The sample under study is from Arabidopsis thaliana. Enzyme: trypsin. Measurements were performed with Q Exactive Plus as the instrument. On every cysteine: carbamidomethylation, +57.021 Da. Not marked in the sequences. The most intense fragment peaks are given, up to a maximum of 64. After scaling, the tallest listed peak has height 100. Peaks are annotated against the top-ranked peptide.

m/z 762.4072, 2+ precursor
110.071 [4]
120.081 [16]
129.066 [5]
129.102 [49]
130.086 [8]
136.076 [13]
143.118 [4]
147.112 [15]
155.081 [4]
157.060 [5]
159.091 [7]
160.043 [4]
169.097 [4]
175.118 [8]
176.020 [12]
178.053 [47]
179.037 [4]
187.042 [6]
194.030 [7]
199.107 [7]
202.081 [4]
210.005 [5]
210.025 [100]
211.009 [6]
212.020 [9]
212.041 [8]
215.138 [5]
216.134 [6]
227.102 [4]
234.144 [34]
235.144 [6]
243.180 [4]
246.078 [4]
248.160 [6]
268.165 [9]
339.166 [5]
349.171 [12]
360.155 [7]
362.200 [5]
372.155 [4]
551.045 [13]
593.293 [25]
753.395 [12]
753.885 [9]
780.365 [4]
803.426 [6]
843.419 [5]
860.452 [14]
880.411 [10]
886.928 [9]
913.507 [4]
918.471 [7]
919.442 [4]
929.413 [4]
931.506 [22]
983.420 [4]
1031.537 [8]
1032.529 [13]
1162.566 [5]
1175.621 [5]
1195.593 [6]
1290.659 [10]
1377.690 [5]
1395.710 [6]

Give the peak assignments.
y1 at 147.112; y2 at 234.144; y3 at 349.171; y5 at 593.293; y7 at 803.426; y8 at 860.452; y10 at 1032.529; y11 at 1195.593; y13 at 1395.710; b2 at 216.134; b12 at 1290.659; b13 at 1377.690; y1-H2O at 129.102; y1-NH3 at 130.086; y8-NH3 at 843.419; b2-NH3 at 199.107; b9-H2O at 913.507; p-H2O 2+ at 753.395; p-NH3 2+ at 753.885; int. GPL at 268.165; int. PFD at 360.155; imm F at 120.081; imm Y at 136.076

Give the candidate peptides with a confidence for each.
1) KSLYTAGPLPFDSK (0.99)

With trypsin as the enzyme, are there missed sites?
The count is 1, after K1.

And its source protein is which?
Protein argonaute 5 (AGO5, Q9SJK3), residues 220 to 233 (shared; other genes: 3).